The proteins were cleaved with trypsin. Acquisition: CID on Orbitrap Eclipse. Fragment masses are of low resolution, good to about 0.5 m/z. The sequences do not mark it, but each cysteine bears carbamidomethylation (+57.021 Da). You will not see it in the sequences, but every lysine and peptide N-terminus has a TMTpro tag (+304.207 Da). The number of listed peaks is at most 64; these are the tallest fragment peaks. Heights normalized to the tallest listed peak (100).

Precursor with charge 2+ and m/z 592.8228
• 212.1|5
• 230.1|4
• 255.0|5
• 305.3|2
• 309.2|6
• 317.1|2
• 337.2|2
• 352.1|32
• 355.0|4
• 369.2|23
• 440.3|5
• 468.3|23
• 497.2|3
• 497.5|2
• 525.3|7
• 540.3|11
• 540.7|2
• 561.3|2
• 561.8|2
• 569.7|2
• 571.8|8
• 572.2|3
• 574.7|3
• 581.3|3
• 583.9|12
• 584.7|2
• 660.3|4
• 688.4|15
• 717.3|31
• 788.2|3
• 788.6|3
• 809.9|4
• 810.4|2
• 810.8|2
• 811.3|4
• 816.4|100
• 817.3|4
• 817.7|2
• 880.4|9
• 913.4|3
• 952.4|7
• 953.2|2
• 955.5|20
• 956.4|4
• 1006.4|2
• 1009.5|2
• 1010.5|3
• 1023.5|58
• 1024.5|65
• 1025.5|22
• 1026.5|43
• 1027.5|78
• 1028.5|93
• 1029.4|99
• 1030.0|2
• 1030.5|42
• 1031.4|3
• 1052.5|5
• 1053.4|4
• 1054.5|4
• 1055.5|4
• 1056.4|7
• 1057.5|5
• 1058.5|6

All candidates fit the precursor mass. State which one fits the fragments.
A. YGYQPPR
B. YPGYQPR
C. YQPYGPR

A, which is YGYQPPR. The matched b and y ions number 10 for A, 4 for B and 4 for C.

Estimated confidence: 0.99
Ion assignments: 816.4 b4+, 717.3 y6+, 468.3 b1+, 369.2 y3+, 688.4 b3+, 583.9 parent-H2O++, 525.3 b2+, 440.3 a1+, 817.3 b4+ 13C, 913.4 b5+, 1010.5 b6+